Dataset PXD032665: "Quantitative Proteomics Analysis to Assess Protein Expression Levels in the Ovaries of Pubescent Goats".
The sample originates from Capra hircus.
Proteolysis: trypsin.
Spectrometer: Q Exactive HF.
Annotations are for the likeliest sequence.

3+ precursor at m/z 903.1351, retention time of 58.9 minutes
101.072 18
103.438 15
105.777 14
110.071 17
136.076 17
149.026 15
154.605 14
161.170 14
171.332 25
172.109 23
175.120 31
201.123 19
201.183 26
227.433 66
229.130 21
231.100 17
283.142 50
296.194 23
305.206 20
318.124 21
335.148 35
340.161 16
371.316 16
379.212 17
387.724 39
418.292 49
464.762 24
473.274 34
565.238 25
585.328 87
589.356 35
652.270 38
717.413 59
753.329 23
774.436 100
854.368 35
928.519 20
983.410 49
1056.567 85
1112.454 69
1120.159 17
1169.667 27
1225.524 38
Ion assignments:
175.120: y1
335.148: y2
565.238: y4
652.270: y5
753.329: y6
854.368: y7
983.410: y8
1112.454: y9
1225.524: y10
418.292: b1
589.356: b3
717.413: b4
774.436: b5
928.519: b7
1056.567: b8
1169.667: b9
318.124: y2-17
201.123: internal-IS
283.142: internal-QGP
340.161: internal-QGPG
101.072: imm Q
Interpretation: [iTRAQ8plex]-LGNQGPGQLISLIEETTSTEC[Carbamidomethyl]R
Reliability: near certain, 99%
Modifications: an iTRAQ 8-plex tag on the N-terminus and carbamidomethylation on C21 | Molecular formula: C106[13C]7H191N32[15N]O41S | Precursor error: +1.2 ppm | From protein: Ras GTPase-activating protein 4B (LOC102184306, A0A452G8W3) | Protein positions: 281-302 | Species: Capra hircus